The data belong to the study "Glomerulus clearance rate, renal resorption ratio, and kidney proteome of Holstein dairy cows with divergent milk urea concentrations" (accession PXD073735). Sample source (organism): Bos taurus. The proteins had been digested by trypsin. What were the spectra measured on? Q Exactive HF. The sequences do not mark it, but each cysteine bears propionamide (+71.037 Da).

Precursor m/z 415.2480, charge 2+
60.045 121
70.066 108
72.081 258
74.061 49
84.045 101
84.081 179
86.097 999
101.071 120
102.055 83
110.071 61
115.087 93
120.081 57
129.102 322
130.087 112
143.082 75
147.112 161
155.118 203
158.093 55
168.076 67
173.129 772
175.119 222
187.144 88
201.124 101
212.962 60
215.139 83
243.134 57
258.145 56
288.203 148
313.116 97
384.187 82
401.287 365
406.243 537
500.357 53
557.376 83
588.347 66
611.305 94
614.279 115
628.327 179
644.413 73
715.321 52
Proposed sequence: QGSGVILR [confident, 99%]
Chemical formula: C35H64N12O11
Mass error: -0.4 ppm
Bond coverage: 6 of 7
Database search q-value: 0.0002
Taxon: Bos taurus
Precursor neutral mass: 828.481 Da
Marked peaks:
imm. S 60.05
imm. V 72.08
imm. Q-NH3 84.05
imm. L/I 86.10
a1 101.07
a2 158.09
b2-H2O 168.08
y1 175.12
y2 288.20
b4-NH3 313.12
y3 401.29
precursor-H2O++ 406.24
y4 500.36
y5 557.38
y6 644.41